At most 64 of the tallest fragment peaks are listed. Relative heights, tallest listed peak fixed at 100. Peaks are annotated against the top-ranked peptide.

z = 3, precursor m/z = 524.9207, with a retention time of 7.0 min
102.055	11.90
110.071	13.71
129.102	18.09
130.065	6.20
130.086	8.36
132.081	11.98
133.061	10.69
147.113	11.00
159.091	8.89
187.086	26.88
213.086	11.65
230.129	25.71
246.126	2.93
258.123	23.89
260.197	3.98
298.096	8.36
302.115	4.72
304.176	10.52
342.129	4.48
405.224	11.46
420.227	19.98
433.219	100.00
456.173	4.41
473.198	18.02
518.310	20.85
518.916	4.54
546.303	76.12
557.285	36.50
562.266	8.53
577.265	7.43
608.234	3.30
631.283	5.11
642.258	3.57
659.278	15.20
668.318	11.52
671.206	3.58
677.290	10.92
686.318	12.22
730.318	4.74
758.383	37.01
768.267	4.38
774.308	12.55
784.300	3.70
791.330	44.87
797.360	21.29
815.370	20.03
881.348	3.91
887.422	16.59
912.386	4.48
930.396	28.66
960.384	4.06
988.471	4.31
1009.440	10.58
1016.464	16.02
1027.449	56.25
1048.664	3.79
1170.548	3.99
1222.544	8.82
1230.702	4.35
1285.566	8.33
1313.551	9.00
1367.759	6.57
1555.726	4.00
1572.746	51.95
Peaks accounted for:
433.22 b3
546.30 b4
1027.45 y8
1572.75 prec
758.38 b6
557.29 y4
930.40 y7
797.36 y6-H2O
518.31 a4
815.37 y6
420.23 y3
129.10 y1-H2O
887.42 b7
1016.46 b8
110.07 imm(H)
102.06 imm(E)
213.09 internal-PD
668.32 y5-H2O
405.22 a3
147.11 y1
1009.44 y8-H2O
304.18 b2
1313.55 b10
298.10 internal-HC(+57.02)
130.09 y1-NH3
1285.57 a10
577.27 b9++
518.92 prec-H2O+++
342.13 internal-PDE
912.39 y7-H2O
988.47 a8
260.20 y2
608.23 internal-PDEEH
Likeliest peptide: RFEIPDEEHC(+57.02)LK
Chance of being right: 0.99
Modifications: carbamidomethylation on C10
Monoisotopic mass: 1571.7402 Da
Mass error: +0.0 ppm
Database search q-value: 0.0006

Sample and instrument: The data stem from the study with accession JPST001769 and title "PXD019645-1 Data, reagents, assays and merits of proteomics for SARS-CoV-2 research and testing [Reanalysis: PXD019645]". The enzyme used for digestion was trypsin. Measured on Orbitrap Fusion Lumos.